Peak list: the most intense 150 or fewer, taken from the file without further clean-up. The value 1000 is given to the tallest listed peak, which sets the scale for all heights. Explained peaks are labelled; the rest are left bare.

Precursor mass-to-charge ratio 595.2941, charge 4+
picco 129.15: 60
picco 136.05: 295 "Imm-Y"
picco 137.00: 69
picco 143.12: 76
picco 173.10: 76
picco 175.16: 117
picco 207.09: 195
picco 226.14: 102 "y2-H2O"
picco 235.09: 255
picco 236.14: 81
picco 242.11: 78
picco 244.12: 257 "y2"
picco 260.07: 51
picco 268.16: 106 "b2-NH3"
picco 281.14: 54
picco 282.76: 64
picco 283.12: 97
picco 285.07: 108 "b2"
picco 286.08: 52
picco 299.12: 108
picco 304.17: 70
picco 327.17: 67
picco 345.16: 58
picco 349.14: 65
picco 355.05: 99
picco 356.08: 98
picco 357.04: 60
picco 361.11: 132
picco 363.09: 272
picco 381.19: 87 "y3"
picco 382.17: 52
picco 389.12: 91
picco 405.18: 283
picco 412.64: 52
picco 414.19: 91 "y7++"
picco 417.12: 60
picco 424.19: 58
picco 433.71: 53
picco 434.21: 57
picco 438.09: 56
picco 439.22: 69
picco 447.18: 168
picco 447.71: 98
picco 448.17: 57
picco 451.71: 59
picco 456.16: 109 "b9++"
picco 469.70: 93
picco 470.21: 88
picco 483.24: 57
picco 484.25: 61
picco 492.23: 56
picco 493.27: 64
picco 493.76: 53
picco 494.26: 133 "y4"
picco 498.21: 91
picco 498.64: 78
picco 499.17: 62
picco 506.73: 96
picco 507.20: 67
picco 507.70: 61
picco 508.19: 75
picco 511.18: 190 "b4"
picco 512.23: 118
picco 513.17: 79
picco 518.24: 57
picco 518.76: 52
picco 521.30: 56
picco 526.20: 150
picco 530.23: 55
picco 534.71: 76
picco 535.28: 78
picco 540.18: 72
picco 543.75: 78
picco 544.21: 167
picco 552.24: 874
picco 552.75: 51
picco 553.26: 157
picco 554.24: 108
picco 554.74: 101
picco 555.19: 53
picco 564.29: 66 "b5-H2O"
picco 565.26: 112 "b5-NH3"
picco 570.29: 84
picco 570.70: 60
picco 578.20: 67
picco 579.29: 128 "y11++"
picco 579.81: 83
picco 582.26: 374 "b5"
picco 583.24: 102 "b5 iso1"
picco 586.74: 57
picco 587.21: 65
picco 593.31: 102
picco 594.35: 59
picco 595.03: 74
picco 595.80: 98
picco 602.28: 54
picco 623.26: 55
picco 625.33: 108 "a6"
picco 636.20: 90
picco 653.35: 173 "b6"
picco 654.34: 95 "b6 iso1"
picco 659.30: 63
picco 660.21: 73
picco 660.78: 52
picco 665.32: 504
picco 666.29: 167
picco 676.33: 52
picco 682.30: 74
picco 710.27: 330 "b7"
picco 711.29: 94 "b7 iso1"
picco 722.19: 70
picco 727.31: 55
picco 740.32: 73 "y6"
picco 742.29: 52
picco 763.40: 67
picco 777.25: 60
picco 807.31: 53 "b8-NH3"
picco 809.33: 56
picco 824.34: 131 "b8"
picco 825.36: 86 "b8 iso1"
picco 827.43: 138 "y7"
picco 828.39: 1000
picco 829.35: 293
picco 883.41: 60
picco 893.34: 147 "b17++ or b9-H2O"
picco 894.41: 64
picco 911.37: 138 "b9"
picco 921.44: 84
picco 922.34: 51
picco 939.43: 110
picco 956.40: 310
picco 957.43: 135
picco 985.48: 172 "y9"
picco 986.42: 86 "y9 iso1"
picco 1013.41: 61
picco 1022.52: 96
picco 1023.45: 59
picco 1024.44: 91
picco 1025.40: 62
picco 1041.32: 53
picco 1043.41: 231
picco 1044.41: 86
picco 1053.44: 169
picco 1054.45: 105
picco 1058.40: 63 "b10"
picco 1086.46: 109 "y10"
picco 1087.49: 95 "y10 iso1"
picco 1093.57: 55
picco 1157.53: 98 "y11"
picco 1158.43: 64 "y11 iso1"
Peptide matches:
1) QRPEAAGNSFYATGTSM(+15.99)VLHPK (prob. 0.99)
PTMs: oxidation on M17
Monoisotopic mass: 2377.1485 Da
Error: -0.5 ppm
Protein match: Oxygen-dependent coproporphyrinogen-III oxidase (hemF, Q116P7)
Neutral mass: 2377.147 Da
Stretches of unproven order: Q1-R2, P3-E4, G14-T15, M17-V18, P21-K22

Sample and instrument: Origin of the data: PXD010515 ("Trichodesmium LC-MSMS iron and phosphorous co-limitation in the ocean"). The analysed material came from Trichodesmium erythraeum IMS101. Digestion protease: trypsin. Measurements were performed with Orbitrap Fusion as the instrument. MS2 resolution: low (0.5 m/z tolerance).